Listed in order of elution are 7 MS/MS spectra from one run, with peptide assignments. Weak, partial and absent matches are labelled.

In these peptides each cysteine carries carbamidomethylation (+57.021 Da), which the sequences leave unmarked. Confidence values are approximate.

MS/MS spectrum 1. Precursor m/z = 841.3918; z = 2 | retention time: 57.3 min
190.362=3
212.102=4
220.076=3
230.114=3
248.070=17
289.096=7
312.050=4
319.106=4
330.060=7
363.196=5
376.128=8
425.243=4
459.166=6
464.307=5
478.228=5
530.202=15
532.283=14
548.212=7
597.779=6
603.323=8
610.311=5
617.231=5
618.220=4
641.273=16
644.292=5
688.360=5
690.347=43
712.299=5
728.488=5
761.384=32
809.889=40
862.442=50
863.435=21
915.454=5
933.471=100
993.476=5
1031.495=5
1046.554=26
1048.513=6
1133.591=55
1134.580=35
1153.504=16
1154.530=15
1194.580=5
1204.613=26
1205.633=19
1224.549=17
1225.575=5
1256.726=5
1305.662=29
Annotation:
933.471 → y10
1133.591 → y12
862.442 → y9
690.347 → y7
761.384 → y8
1305.662 → y14
1046.554 → y11
1204.613 → y13
248.070 → b2
530.202 → b5-H2O
532.283 → y5
376.128 → b3
603.323 → y6
548.212 → b5
289.096 → CQ internal
459.166 → b4-H2O
915.454 → y10-H2O
617.231 → b6-H2O
212.102 → QT-H2O internal
618.220 → b6-NH3
230.114 → QT internal
220.076 → a2
Plausible peptides: {"SCQTASIATASASAQAR picked at isotope +1": "fairly high"}
PTMs: only the fixed ones
Bonds covered: 11 of 16
Measured neutral mass: 1680.769 Da (M+1 peak)

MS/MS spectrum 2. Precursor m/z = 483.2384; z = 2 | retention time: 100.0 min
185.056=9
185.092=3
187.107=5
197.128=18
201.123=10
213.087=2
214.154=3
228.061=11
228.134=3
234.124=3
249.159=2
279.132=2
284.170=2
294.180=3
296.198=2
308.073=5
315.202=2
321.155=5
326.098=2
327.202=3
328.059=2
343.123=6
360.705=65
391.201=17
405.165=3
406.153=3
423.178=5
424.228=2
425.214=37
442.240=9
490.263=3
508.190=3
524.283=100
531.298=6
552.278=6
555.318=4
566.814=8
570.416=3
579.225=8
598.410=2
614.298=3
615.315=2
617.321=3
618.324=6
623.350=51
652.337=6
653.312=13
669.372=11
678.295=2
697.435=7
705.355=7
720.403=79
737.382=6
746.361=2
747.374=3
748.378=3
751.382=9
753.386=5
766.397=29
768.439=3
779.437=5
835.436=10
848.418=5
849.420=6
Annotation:
524.283 → y4
720.403 → y6
360.705 → y6^2
623.350 → y5
425.214 → y3
197.128 → PV internal
228.061 → b2-H2O
835.436 → y7
343.123 → b3
187.107 → VS internal
321.155 → y2-NH3
185.092 → DP-CO internal
296.198 → PVV internal
213.087 → DP internal
Plausible peptides: {"[+43.0058]-SDPVVSYR": "high"}
PTMs: carbamylation on the N-terminus
Bonds covered: 5 of 7
Measured neutral mass: 964.462 Da

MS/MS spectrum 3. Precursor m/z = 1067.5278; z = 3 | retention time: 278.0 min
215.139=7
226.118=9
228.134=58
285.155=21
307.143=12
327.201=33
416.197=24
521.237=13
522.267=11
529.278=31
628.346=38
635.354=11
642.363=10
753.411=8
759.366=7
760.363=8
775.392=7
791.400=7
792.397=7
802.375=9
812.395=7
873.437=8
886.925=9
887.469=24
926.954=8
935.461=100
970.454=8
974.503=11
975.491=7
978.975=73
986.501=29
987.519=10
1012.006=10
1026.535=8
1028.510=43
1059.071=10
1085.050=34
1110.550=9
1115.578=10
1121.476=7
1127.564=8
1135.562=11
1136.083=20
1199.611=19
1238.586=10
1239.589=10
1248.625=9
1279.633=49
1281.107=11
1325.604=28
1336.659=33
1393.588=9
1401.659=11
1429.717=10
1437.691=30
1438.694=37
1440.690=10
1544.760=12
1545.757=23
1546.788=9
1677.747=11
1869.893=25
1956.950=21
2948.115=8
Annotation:
935.461 → y16^2
978.975 → y17^2
228.134 → b2
1028.510 → y18^2
1438.694 → b26-H2O^2
1085.050 → y19^2
1336.659 → y23^2
327.201 → b3
529.278 → b5
1437.691 → y25^2
1869.893 → y16
416.197 → NVAM internal
285.155 → NVA internal
1956.950 → y17
307.143 → y2
1135.562 → y20^2
642.363 → b6
886.925 → y15^2
970.454 → y17-NH3^2
926.954 → y16-NH3^2
1127.564 → b10-H2O
215.139 → TL internal
Plausible peptides: {"INVAMICQ[+0.9840]TLVSPPEGNQEISRDNILCK": "low", "INVAMICQTLVSPPEGNQEISRDNILCK picked at isotope +1": "very low"}
Deamidation and a 13C precursor both add about 1 Da.
Measured neutral mass: 3199.562 Da

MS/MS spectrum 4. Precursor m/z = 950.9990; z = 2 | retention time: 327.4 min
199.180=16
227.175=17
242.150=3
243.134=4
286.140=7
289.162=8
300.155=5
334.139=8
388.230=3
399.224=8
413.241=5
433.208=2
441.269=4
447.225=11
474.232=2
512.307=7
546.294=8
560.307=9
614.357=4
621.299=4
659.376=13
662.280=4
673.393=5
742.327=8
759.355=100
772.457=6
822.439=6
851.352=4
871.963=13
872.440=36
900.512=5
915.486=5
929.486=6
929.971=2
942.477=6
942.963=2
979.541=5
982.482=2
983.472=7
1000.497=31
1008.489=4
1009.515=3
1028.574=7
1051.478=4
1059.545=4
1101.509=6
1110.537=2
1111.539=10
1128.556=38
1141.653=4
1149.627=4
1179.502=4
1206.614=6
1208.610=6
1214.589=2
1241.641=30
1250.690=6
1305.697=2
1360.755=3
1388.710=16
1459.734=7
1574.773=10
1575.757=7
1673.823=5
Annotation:
759.355 → y6
1128.556 → y9
872.440 → y7
1000.497 → y8
1241.641 → y10
227.175 → b2
1388.710 → y11
199.180 → a2
659.376 → b6
447.225 → DAFL internal
1111.539 → y9-NH3
1574.773 → y13
289.162 → y2
742.327 → y6-NH3
399.224 → IVDA internal
334.139 → DAF internal
512.307 → b5
1028.574 → b9
1459.734 → y12
286.140 → VDA internal
983.472 → y8-NH3
772.457 → b7
900.512 → b8
1141.653 → b10
441.269 → b4
242.150 → LQ internal
388.230 → y3
433.208 → VDAF internal
Plausible peptides: {"LIVDAFLQQLPNCVNR picked at isotope +1": "fairly high"}
PTMs: only the fixed ones
Bonds covered: 11 of 15
Measured neutral mass: 1899.983 Da (M+1 peak)

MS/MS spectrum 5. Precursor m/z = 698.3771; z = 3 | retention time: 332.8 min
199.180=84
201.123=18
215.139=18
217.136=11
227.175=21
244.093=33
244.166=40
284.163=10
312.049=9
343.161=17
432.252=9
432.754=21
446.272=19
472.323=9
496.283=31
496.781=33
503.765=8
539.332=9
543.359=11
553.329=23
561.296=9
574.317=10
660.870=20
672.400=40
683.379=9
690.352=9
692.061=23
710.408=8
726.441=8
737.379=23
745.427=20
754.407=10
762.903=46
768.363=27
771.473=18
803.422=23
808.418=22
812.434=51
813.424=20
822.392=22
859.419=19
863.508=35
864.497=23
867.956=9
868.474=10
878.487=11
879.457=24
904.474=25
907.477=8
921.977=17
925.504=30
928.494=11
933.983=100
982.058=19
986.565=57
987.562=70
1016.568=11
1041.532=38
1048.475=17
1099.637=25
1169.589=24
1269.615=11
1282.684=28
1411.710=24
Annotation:
933.983 → y16^2
199.180 → a2
812.434 → y14^2
762.903 → y13^2
1041.532 → y9
1282.684 → y11
904.474 → y8
1169.589 → y10
1411.710 → y12
803.422 → y7
227.175 → b2
446.272 → y4
343.161 → N[+0.9840]QV internal
561.296 → y5
867.956 → y15-NH3^2
690.352 → y6
Plausible peptides: {"LIN[+0.9840]QVLELQHTLEDLSAR": "low", "LINQ[+0.9840]VLELQHTLEDLSAR": "low"}
The site of the modification is ambiguous.
Measured neutral mass: 2092.109 Da

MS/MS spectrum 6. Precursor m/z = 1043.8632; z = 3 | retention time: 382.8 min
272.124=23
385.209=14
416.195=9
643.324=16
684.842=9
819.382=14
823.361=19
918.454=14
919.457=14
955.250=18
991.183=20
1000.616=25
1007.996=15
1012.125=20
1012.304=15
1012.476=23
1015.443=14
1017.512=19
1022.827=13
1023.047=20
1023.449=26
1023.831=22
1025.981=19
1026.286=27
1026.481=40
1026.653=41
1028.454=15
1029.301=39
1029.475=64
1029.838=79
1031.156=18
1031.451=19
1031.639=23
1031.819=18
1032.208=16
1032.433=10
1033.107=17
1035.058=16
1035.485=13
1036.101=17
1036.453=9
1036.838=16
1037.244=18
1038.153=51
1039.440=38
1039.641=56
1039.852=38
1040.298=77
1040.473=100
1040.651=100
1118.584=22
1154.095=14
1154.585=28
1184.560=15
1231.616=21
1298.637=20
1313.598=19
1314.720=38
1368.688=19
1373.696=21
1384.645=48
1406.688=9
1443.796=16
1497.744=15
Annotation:
272.124 → b2
1118.584 → y20^2
1231.616 → y11
991.183 → y27^3
1017.512 → y9
1368.688 → y12
823.361 → b7
919.457 → y8 isotope
1154.095 → y21^2
385.209 → b3
819.382 → y7
918.454 → y8
684.842 → y12^2
1406.688 → b13
Plausible peptides: {"[+43.0058]-DLIDEGHAATQLVNQLHDVVVENNLSDK": "fairly high"}
PTMs: carbamylation on the N-terminus
Bonds covered: 11 of 27
Measured neutral mass: 3128.568 Da

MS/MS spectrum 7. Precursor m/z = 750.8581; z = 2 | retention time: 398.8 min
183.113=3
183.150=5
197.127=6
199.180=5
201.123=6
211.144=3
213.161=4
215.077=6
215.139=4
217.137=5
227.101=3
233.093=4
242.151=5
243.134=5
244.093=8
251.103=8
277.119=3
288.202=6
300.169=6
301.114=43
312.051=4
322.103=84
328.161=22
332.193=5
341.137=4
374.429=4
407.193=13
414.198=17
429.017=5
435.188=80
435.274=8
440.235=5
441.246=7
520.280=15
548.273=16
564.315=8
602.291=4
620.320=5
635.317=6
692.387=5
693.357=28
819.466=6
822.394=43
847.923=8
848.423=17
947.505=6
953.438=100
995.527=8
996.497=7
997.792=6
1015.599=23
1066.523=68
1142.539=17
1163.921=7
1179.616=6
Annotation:
953.438 → y7
322.103 → b2
435.188 → b3
1066.523 → y8
822.394 → y6
693.357 → y5
548.273 → b4
520.280 → a4
407.193 → a3
435.274 → y3
564.315 → y4
1179.616 → y9
288.202 → y2
277.119 → EF internal
Plausible peptides: {"[+43.0058]-DYLLMEEEFIR": "high"}
PTMs: carbamylation on the N-terminus
Bonds covered: 8 of 10
Measured neutral mass: 1499.702 Da

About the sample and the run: Sample origin: Homo sapiens. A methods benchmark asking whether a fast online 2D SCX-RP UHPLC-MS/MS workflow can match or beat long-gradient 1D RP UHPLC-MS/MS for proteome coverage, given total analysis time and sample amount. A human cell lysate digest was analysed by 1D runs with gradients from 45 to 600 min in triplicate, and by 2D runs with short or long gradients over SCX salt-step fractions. Recorded for this sample: material: cell lysate tryptic digest; method: 1D RP UHPLC-MS/MS, 480 min gradient. Protease used: trypsin. Fragmentation was done with HCD.